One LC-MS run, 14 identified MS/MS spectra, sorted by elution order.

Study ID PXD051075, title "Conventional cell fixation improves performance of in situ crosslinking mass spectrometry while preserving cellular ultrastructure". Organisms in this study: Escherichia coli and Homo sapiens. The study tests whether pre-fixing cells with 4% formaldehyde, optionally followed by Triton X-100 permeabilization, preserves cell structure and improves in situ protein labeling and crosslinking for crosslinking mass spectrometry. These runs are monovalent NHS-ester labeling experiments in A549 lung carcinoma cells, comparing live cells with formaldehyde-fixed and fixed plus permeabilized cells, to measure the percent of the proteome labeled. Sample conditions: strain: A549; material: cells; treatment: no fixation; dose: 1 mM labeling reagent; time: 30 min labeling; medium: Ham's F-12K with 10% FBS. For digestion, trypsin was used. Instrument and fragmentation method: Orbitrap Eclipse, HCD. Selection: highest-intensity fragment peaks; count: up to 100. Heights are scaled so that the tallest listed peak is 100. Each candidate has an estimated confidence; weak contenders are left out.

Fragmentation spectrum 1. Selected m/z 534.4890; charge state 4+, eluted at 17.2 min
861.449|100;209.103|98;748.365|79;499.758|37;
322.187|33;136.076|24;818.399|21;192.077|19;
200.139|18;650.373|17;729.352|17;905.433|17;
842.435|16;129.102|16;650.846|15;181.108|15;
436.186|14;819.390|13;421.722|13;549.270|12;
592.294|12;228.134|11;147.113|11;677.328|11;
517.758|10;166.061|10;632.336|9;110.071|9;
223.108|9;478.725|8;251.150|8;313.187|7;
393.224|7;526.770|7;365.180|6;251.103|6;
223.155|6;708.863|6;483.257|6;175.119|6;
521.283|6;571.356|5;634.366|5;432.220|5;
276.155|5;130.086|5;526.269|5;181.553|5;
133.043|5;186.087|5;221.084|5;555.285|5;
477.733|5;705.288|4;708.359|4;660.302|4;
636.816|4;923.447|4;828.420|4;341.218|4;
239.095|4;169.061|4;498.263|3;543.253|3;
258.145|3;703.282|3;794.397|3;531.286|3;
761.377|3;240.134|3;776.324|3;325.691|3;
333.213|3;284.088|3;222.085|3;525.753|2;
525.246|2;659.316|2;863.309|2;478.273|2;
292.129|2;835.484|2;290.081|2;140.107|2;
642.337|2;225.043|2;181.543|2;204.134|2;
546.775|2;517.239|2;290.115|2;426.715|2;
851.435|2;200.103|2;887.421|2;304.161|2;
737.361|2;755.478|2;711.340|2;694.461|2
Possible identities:
  EREQC(cam)C(cam)YNC(cam)GKPGHLAR (prob. 90%)
Monoisotopic mass: 2133.9255 Da
Stretches of unproven order: E1-Q4, G10-K11, P12-A16
Assigned peaks:
ion	m/z
immonium H	110.07
immonium C(cam)	133.04
immonium Y	136.08
y1	175.12
y6^2+	325.69
y9^2+	498.26
b4-H2O	525.25
b4	543.25
y10-NH3^2+	546.78
y10^2+	555.29
y11^2+	636.82
y6	650.37
b5	703.28
y8	835.48
b6	863.31
Likely co-fragmented peptide: AHIAQLC(cam)EK/2 at m/z 535.28, with y1 147.11, b2 209.10, y2 276.16, b3 322.19, b4 393.22, y3 436.19, b5 521.28, y4 549.27, b6 634.37, y5 677.33, y6 748.37, b7 794.40, y7 861.45

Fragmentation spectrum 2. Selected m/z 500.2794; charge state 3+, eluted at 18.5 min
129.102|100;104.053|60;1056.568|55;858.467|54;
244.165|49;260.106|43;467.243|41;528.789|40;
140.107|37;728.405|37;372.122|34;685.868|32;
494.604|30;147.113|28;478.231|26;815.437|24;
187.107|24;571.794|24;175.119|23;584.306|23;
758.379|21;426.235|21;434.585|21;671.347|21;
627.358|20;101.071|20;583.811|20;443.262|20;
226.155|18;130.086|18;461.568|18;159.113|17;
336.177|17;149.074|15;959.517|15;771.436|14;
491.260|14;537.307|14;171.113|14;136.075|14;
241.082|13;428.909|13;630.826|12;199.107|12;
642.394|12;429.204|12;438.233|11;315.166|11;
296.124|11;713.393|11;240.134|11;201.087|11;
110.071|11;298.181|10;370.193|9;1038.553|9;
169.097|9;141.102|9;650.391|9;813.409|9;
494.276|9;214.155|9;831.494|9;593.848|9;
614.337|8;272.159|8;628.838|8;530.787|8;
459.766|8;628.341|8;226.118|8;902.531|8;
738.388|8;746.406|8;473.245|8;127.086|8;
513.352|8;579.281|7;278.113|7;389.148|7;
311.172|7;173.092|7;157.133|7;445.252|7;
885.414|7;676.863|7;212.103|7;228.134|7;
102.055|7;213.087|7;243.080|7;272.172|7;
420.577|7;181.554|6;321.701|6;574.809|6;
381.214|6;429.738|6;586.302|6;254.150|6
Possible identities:
  KSVQPTSEERIPK (prob. 99%)
Monoisotopic mass: 1497.8151 Da
Stretches of unproven order: S2-Q4
Assigned peaks:
ion	m/z
immonium Q	101.07
immonium E	102.06
y1-H2O	129.10
y1-NH3	130.09
y1	147.11
b2-NH3	199.11
y2-H2O	226.16
y2	244.17
internal SVQ	315.17
y5^2+	321.70
b4-NH3	426.24
y7^2+	429.74
b4	443.26
precursor-H2O^3+	494.28
precursor-NH3^3+	494.60
y4	513.35
y9^2+	528.79
b10^2+	571.79
y10-H2O^2+	583.81
y10-NH3^2+	584.31
b11^2+	628.34
b11^2+ iso1	628.84
y5	642.39
b12^2+	676.86
y12^2+	685.87
y6	771.44
y7	858.47
y8	959.52
y9-H2O	1038.55
y9	1056.57

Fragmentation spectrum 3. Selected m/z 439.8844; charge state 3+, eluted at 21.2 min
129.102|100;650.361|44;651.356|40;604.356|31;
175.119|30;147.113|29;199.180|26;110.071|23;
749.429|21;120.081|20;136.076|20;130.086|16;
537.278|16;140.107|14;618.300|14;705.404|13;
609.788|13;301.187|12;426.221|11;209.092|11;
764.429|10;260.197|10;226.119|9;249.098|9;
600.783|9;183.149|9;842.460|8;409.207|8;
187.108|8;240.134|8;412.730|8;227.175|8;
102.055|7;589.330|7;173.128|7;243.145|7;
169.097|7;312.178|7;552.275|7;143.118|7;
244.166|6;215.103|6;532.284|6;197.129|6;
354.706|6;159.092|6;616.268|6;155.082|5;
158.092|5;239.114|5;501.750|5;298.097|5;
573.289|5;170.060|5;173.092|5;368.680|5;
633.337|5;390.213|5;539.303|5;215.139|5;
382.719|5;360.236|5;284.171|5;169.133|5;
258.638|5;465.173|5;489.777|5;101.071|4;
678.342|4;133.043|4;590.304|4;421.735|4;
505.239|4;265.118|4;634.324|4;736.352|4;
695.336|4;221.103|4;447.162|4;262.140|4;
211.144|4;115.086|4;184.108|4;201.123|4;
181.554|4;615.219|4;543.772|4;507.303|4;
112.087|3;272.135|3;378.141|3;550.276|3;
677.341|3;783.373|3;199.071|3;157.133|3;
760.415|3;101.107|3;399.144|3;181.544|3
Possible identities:
  VDTC(cam)HTPFGKR (prob. 99%)
Monoisotopic mass: 1316.6296 Da
Stretches of unproven order: G9-K10
Assigned peaks:
ion	m/z
immonium K	101.11
immonium H	110.07
immonium R-NH3	112.09
immonium F	120.08
immonium C(cam)	133.04
y1-NH3	158.09
y1	175.12
a2	187.11
b2	215.10
y3	360.24
internal TC(cam)H	399.14
y7-H2O^2+	412.73
y7^2+	421.74
y8^2+	501.75
y4	507.30
y9^2+	552.28
y10-H2O^2+	600.78
y5	604.36
y10^2+	609.79
y6	705.40
y7	842.46

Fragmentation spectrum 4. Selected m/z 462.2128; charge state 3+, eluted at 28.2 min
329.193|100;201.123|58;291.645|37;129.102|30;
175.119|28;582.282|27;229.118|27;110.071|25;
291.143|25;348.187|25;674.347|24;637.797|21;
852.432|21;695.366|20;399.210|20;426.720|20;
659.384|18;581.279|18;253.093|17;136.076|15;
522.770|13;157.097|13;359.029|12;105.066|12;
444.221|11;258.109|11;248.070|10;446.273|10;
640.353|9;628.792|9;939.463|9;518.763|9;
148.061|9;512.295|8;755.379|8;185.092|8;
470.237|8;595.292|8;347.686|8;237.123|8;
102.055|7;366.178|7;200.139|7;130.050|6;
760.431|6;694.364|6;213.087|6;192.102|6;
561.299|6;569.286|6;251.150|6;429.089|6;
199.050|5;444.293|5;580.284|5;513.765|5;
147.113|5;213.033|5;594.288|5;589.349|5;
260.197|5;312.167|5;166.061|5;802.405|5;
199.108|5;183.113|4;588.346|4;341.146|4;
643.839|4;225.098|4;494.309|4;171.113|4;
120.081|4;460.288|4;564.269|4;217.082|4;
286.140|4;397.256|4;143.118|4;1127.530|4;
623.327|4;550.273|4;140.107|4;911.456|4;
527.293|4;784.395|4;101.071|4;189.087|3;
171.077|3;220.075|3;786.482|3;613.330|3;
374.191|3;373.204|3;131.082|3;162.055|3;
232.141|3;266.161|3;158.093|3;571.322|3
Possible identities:
  SC(cam)TPSPDQISHR (prob. 99%)
Monoisotopic mass: 1383.6201 Da
Stretches of unproven order: S1-C2, S10-H11
Assigned peaks:
ion	m/z
immonium Q	101.07
immonium H	110.07
y1-NH3	158.09
y1	175.12
a2	220.08
b2	248.07
y5-NH3^2+	312.17
y3	399.21
y7^2+	426.72
y8^2+	470.24
y4	512.30
y9^2+	518.76
y10^2+	569.29
y5-NH3	623.33
y5	640.35
y6	755.38
y7	852.43
y8	939.46
Likely co-fragmented peptide: DIIHDPGR/2 at m/z 461.74, with b2 229.12, y2 232.14, y3 329.19, y4 444.22, y5 581.28, b5 594.29, y6 694.36

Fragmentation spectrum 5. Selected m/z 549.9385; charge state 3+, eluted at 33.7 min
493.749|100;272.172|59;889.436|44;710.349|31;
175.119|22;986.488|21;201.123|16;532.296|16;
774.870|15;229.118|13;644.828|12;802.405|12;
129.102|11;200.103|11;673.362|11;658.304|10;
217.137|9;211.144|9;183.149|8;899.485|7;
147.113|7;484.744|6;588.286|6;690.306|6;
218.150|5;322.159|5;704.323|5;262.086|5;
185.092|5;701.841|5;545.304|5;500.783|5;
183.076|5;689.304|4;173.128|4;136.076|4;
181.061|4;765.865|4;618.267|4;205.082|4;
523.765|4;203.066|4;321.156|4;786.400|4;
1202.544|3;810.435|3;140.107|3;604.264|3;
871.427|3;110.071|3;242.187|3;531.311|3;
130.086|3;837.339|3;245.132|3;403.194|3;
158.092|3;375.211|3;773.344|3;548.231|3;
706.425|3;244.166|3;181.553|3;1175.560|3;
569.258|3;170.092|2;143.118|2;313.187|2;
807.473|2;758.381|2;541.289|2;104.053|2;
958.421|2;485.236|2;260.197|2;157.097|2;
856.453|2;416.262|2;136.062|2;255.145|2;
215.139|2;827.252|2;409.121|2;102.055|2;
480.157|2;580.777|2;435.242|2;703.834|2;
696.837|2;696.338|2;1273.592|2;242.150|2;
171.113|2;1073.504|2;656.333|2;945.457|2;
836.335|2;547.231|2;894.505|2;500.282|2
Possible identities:
  VEMLETERGQQEAK (prob. 99%)
Monoisotopic mass: 1646.7934 Da
Stretches of unproven order: T6-E12
Assigned peaks:
ion	m/z
immonium E	102.06
immonium M	104.05
y1-H2O	129.10
y1-NH3	130.09
y1	147.11
a2	201.12
y2	218.15
b2	229.12
y6-NH3^2+	322.16
y9^2+	523.77
y10^2+	588.29
y11^2+	644.83
y12-NH3^2+	701.84
y12^2+	710.35
y13-H2O^2+	765.87
y13^2+	774.87
y10	1175.56
Likely co-fragmented peptide: NM(ox)M(ox)AAC(cam)DPR/2 at m/z 549.21, with y1 175.12, b2 262.09, y2 272.17, b3 409.12, b4 480.16, y4 547.23, y5 618.27, y6 689.30, y7 836.34

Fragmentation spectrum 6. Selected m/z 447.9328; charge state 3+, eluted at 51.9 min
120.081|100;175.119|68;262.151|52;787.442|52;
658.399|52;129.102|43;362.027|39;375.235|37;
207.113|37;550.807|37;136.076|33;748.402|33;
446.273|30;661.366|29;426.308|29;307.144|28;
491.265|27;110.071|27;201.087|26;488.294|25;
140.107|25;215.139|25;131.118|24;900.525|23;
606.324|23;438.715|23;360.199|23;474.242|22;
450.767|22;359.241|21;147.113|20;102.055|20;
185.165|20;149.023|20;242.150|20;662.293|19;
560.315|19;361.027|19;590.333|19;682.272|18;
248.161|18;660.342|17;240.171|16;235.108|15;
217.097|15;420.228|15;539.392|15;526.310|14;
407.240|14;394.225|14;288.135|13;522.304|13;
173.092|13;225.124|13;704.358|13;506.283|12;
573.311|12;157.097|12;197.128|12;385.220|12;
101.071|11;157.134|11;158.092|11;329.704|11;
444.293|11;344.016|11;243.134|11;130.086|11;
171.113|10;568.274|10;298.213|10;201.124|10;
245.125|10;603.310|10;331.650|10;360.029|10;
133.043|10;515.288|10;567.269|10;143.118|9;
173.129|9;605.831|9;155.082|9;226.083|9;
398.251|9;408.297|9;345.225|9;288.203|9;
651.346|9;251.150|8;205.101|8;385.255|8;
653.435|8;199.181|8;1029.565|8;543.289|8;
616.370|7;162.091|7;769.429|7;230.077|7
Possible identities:
  QVITNLLSNALR (prob. 85%)
Monoisotopic mass: 1340.7776 Da
Stretches of unproven order: Q1-T4, N5-L7, S8-N9
Assigned peaks:
ion	m/z
a1	101.07
y1-NH3	158.09
y1	175.12
y2	288.20
y3	359.24
y8^2+	450.77
y5-NH3	543.29
y5	560.32
y8	900.53
Likely co-fragmented peptide: FSAVALC(cam)K/2 at m/z 448.24, with y1 147.11, b2 235.11, y2 307.14, y3 420.23, y4 491.27, y5 590.33, y6 661.37, y7 748.40

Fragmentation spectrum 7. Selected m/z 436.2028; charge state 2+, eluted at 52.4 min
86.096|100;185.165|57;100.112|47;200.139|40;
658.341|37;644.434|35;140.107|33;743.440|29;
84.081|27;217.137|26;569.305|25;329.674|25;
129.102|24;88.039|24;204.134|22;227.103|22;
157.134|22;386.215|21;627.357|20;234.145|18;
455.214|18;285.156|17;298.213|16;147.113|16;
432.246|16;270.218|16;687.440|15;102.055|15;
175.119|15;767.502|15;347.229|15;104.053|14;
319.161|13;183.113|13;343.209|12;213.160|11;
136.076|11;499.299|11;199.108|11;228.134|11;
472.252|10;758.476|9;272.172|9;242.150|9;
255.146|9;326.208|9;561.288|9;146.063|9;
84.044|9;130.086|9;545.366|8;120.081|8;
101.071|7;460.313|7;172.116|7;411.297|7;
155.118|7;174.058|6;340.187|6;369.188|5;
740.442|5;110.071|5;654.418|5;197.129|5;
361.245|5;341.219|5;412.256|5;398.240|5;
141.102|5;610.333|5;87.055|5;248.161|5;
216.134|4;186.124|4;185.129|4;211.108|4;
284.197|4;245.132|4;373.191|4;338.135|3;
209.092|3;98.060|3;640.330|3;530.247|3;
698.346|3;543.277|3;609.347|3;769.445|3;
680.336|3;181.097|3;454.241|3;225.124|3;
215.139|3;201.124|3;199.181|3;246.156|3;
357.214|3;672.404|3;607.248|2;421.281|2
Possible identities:
  (ac)-MEPEAPR (prob. 90%)
Monoisotopic mass: 870.3906 Da
Stretches of unproven order: none
Assigned peaks:
ion	m/z
immonium E-H2O	84.04
immonium E	102.06
immonium M	104.05
a1	146.06
b1	174.06
y1	175.12
y2-NH3	255.15
y2	272.17
y5^2+	285.16
y3	343.21
y4-H2O	454.24
y4	472.25
y5	569.31
y6-H2O	680.34
y6	698.35

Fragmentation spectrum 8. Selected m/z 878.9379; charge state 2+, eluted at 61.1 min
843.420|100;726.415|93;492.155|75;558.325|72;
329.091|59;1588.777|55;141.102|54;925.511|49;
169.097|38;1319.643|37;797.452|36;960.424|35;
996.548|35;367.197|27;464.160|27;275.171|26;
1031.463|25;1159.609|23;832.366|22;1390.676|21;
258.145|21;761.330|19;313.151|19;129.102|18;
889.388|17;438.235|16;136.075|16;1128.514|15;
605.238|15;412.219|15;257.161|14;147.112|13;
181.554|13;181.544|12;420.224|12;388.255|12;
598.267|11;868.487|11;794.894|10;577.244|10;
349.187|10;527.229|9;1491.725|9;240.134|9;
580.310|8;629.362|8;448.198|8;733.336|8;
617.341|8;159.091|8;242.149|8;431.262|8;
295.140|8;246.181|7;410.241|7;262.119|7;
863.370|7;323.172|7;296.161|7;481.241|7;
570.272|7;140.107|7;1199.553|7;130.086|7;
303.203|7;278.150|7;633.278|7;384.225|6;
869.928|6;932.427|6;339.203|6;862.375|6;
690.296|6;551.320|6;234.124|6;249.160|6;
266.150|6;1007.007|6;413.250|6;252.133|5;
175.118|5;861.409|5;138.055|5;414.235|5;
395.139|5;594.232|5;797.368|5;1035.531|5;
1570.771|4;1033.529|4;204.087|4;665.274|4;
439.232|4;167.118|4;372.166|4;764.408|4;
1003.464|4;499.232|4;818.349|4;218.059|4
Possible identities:
  APPTAC(cam)YAGAAPAPSQVK (prob. 99%)
Monoisotopic mass: 1755.8614 Da
Stretches of unproven order: P14-Q16
Assigned peaks:
ion	m/z
y1-H2O	129.10
y1-NH3	130.09
immonium Y	136.08
a2	141.10
y1	147.11
b2	169.10
internal AAP	240.13
y2	246.18
b3	266.15
internal PPT-H2O	278.15
internal PSQ-H2O	295.14
internal PPT	296.16
internal PSQ	313.15
a4	339.20
b4-H2O	349.19
b4	367.20
internal AC(cam)Y	395.14
a5	410.24
internal PSQV	412.22
b5-H2O	420.22
b5	438.24
internal PAPSQ	481.24
internal PPTAC(cam)	527.23
y5	558.33
a6	570.27
y12^2+	580.31
b6	598.27
y6	629.36
internal PPTAC(cam)Y	690.30
y7	726.42
a7	733.34
b7	761.33
y16^2+	794.89
y8	797.45
b8	832.37
y17^2+	843.42
y9	868.49
precursor-H2O^2+	869.93
b9	889.39
y10	925.51
a10	932.43
b10	960.42
y11	996.55
a11	1003.46
b11	1031.46
b12	1128.51
y12	1159.61
b13	1199.55
y13	1319.64
y14	1390.68
y15	1491.73
y16-H2O	1570.77
y16	1588.78

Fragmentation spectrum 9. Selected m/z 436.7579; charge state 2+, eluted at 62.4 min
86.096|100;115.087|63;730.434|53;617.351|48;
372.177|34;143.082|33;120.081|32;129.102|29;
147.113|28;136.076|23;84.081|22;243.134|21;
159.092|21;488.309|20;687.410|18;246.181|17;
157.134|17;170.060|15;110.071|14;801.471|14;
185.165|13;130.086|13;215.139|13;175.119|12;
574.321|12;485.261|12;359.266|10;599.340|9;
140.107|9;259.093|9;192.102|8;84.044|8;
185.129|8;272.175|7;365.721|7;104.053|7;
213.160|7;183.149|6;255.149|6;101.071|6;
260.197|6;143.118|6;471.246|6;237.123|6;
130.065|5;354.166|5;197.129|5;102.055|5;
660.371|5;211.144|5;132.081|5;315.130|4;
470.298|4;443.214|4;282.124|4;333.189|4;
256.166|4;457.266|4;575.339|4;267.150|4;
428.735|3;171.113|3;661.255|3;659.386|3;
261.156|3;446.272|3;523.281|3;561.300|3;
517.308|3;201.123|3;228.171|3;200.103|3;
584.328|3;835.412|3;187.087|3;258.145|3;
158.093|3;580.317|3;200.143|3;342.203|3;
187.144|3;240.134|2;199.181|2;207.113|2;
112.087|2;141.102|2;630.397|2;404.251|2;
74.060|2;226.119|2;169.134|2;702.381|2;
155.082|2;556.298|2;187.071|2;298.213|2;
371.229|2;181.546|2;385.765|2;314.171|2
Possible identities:
  AALEELVK (prob. 99%)
Monoisotopic mass: 871.5015 Da
Stretches of unproven order: none
Assigned peaks:
ion	m/z
immonium E-H2O	84.04
immonium K-NH3	84.08
immonium L/I	86.10
immonium E	102.06
a2	115.09
y1-H2O	129.10
y1-NH3	130.09
b2	143.08
y1	147.11
internal AL-CO	157.13
internal AL	185.13
internal LV-CO	185.17
internal LV	213.16
internal LE-CO	215.14
a3	228.17
internal LE	243.13
y2	246.18
b3	256.17
internal EE	259.09
internal ALE	314.17
internal ELV	342.20
internal LEE-H2O	354.17
y3	359.27
y6^2+	365.72
internal LEE	372.18
internal ALEE	443.21
y4-H2O	470.30
internal EELV	471.25
internal LEEL	485.26
y4	488.31
y5-H2O	599.34
y5	617.35
y6	730.43
y7	801.47

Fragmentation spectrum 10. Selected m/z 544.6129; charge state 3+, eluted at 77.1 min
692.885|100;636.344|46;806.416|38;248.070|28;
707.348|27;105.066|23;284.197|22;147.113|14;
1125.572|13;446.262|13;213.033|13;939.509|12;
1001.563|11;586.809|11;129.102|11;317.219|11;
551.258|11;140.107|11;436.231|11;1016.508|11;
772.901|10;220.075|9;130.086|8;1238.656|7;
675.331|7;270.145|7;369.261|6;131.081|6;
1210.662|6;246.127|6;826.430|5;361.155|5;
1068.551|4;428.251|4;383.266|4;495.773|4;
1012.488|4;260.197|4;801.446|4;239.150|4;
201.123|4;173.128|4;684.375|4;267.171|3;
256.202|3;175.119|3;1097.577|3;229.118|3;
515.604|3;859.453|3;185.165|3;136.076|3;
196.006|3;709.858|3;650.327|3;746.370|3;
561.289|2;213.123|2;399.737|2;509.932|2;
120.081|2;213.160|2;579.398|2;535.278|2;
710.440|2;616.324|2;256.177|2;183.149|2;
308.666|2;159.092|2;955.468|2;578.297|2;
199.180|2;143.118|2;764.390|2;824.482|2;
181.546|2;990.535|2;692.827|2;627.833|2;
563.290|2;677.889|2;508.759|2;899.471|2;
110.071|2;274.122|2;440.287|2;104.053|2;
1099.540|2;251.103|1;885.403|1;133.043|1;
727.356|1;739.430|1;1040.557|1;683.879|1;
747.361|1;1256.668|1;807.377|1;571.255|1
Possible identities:
  SC(cam)LVRPLMNDEGLK (prob. 99%)
Monoisotopic mass: 1630.8171 Da
Stretches of unproven order: P6-M8
Assigned peaks:
ion	m/z
immonium M	104.05
y1-H2O	129.10
y1-NH3	130.09
immonium C(cam)	133.04
y1	147.11
internal LV-CO	185.17
internal LV	213.16
a2	220.08
internal C(cam)L-CO	246.13
b2	248.07
internal VR	256.18
y2	260.20
internal C(cam)L	274.12
b5^2+	308.67
y3	317.22
b3	361.16
internal LVR	369.26
y4-H2O	428.25
y4	446.26
y9^2+	508.76
y13^3+	515.60
y5	561.29
internal PLMND	571.26
y10-NH3^2+	578.30
y10^2+	586.81
b5	616.32
y11-NH3^2+	627.83
y11^2+	636.34
y6	675.33
y12-H2O^2+	683.88
y12-NH3^2+	684.38
y12^2+	692.89
y13-NH3^2+	764.39
y13^2+	772.90
y9	1016.51

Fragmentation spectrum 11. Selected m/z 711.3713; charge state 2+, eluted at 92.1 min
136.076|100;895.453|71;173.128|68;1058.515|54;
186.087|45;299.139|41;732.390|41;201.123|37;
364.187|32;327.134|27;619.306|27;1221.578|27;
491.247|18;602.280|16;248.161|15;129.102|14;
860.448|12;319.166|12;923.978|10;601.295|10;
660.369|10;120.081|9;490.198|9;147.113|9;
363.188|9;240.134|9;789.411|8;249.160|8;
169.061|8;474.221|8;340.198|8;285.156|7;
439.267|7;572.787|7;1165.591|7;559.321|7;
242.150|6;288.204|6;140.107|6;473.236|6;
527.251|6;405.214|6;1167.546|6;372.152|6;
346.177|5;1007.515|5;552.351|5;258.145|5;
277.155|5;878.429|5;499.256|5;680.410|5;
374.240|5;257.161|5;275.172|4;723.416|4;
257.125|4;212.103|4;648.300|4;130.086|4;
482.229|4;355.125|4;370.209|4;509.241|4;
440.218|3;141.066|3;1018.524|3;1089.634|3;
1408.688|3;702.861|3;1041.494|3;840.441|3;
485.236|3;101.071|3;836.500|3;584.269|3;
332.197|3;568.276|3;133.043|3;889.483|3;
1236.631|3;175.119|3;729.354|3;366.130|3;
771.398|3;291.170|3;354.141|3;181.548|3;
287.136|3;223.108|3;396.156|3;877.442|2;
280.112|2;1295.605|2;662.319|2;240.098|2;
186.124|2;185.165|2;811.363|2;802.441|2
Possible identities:
  QQYLELRSEGAK (prob. 95%)
Monoisotopic mass: 1420.7310 Da
Stretches of unproven order: Y3-L4, L6-R7, G10-A11
Assigned peaks:
ion	m/z
a1	101.07
y1-H2O	129.10
y1-NH3	130.09
immonium Y	136.08
y1	147.11
y2-NH3	201.12
b2-NH3	240.10
b2	257.13
y3-H2O	257.16
y3-NH3	258.15
y3	275.17
internal QYL	405.21
y5-H2O	473.24
y5-NH3	474.22
y5	491.25
b5	662.32
precursor-NH3^2+	702.86
y8	889.48
b8	1018.52
Likely co-fragmented peptide: ANVPNKVIQC(cam)FAETGQVQK/3 at m/z 711.04, with b2 186.09, b3 285.16, y3 374.24, y5 559.32, y6 660.37, b7 723.42, y7 789.41, b8 836.50, y8 860.45, y9 1007.52, y10 1167.55, y11 1295.61, y12 1408.69

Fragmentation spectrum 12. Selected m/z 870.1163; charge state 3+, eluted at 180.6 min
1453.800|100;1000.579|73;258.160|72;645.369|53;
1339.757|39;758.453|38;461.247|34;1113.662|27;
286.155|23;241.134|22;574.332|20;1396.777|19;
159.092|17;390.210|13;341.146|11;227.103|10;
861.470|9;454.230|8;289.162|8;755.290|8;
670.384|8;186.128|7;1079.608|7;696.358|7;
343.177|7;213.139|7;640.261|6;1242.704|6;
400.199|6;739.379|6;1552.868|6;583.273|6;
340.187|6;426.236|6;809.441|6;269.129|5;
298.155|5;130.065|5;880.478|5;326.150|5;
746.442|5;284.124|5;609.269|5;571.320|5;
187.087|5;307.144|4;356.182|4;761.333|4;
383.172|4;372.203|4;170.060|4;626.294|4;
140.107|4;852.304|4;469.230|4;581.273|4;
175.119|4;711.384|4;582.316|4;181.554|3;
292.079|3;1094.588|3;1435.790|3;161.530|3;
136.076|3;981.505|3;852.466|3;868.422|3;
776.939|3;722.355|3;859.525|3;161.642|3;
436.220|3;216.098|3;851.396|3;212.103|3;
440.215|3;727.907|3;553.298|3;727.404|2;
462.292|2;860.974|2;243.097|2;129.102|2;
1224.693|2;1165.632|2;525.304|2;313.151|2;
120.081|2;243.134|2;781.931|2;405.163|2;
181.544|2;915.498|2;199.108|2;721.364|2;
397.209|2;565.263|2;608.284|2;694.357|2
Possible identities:
  MC(cam)LAADVPLIESGTAGYLGQVTTIK (prob. 90%)
Monoisotopic mass: 2607.3288 Da
Stretches of unproven order: M1-C2, A4-V7, P8-A15, G16-Y17, G19-V21, T22-K25
Assigned peaks:
ion	m/z
y1-H2O	129.10
immonium Y	136.08
b2	292.08
b3	405.16
y4	462.29
y7	746.44
b7	761.33
y8	859.53
y18-H2O^2+	915.50
y10	1079.61
Likely co-fragmented peptide: WVGGPEIELIAIATGGR/2 at m/z 869.98, with y1 175.12, b2 286.16, y3 289.16, b3 343.18, y4 390.21, b4 400.20, y5 461.25, y6 574.33, b6 626.29, y7 645.37, b7 739.38, y8 758.45, b8 868.42, b9 981.51, y10 1000.58, b10 1094.59, y11 1113.66, b11 1165.63, y12 1242.70, y13 1339.76, y14 1396.78, y15 1453.80, y16 1552.87

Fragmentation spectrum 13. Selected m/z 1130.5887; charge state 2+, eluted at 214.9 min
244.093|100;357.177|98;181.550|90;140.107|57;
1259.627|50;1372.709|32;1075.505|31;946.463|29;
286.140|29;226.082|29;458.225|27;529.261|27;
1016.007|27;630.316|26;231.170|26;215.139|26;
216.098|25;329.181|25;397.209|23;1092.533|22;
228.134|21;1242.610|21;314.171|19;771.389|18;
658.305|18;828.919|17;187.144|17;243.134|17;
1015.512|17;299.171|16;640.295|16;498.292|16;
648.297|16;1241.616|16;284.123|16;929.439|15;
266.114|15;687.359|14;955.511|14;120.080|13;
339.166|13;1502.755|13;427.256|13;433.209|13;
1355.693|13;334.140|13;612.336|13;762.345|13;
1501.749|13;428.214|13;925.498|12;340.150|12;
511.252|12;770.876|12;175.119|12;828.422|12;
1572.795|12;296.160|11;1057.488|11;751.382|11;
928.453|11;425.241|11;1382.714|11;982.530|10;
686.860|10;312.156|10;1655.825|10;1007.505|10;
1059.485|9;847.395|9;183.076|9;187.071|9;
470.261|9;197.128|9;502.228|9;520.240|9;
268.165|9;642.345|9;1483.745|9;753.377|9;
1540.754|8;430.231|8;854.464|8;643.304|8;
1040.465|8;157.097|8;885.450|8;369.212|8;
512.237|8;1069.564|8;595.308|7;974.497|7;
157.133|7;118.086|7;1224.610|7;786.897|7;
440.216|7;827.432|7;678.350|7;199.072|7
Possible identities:
  IEATNNPRLSYIHPNAFFR (prob. 90%)
Monoisotopic mass: 2259.1549 Da
Stretches of unproven order: I1-E2, T4-N5, P7-Y11, P14-F18
Assigned peaks:
ion	m/z
immonium F	120.08
y1	175.12
a2	215.14
b2	243.13
b3-H2O	296.16
b3	314.17
b4-H2O	397.21
b5-H2O	511.25
b5-NH3	512.24
b5	529.26
b11^2+	630.32
b6	643.30
b12-NH3^2+	678.35
b12^2+	686.86
b12^2+ iso1	687.36
y6	751.38
b11-H2O	1241.62
b11-NH3	1242.61
b11	1259.63
b12-NH3	1355.69
b12	1372.71

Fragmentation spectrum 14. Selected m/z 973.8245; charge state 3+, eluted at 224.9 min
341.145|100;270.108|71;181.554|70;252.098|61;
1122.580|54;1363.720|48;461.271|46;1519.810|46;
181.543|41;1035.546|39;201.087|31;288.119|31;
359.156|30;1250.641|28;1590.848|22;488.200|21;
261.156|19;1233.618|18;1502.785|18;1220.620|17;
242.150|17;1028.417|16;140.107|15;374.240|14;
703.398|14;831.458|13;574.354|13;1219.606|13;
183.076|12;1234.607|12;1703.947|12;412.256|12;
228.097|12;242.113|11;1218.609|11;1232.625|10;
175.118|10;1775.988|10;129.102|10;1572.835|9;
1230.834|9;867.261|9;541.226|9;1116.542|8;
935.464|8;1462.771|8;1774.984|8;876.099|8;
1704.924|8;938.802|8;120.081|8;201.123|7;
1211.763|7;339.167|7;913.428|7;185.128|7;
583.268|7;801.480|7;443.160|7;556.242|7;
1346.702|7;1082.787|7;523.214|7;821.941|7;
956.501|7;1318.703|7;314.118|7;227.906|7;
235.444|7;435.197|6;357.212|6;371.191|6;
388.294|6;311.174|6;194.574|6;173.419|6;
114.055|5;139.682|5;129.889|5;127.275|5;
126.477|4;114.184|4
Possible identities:
  (ac)-ASSAEGDEGTVVALAGVLQSGFQELSLNK (prob. 99%)
Monoisotopic mass: 2918.4509 Da
Stretches of unproven order: G6-V12, A13-L14, G16-V17, G21-F22, N28-K29
Assigned peaks:
ion	m/z
b1	114.06
immonium F	120.08
y1-H2O	129.10
b2-H2O	183.08
internal AL	185.13
b2	201.09
internal TV	201.12
internal LQ	242.15
y2	261.16
b3-H2O	270.11
b3	288.12
b4-H2O	341.15
y3-NH3	357.21
b4	359.16
internal QEL	371.19
y3	374.24
y4	461.27
b5	488.20
y5	574.35
y6	703.40
y7	831.46
b11-H2O	1028.42
y9	1035.55
y10	1122.58
y11-H2O	1232.63
y11-NH3	1233.62
y11	1250.64
y12-NH3	1346.70
y12	1363.72
y14-NH3	1502.79
y14	1519.81
y15-H2O	1572.84
y15	1590.85
y17	1774.98
y17 iso1	1775.99